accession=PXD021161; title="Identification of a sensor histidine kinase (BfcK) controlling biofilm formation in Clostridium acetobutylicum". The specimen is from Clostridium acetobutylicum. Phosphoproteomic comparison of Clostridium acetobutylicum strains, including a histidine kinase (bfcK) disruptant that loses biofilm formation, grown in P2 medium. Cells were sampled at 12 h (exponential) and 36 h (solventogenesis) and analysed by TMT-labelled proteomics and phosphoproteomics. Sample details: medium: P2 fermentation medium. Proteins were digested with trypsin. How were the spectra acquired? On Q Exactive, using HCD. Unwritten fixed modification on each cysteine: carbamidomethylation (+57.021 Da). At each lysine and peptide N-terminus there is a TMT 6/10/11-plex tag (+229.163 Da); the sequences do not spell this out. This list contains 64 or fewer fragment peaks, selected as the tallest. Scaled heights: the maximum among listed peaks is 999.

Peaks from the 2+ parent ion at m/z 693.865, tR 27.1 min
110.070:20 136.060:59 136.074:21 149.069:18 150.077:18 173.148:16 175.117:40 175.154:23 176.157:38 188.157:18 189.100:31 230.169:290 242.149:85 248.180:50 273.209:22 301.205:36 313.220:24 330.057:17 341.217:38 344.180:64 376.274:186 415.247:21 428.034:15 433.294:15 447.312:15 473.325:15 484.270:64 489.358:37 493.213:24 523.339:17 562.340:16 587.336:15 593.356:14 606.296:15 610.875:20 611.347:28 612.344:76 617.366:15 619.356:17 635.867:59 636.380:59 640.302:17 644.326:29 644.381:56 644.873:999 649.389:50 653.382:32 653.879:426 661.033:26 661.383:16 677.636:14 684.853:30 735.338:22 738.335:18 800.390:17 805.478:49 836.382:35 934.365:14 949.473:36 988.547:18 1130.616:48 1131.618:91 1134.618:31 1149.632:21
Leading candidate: AGGS[Phospho]GVCIK
Estimated confidence: 99%
Not ruled out: nothing close
Elemental formula: C50[13C]8H102N13[15N]2O19PS; Calculated mass: 1385.7144 Da; Share of listed intensity explained: 49%; Protein match: Phosphoribosylformylglycinamidine cyclo-ligase (purM, Q97J93); Position in protein: 324-332; Species: Clostridium acetobutylicum; Precursor neutral mass: 1385.715 Da
Labelled peaks: 644.873 is precursor-H3PO4 2+ | 230.169 is cleaved tag | 376.274 is y_1 | 484.270 is b_4-H3PO4 | 649.389 is y_3 | 805.478 is y_5 | 489.358 is y_2 | 301.205 is b_1 | 684.853 is precursor-H2O 2+ | 273.209 is a_1 | 415.247 is b_3 | 988.547 is y_8-H3PO4 | 738.335 is b_6 | 800.390 is b_7-H3PO4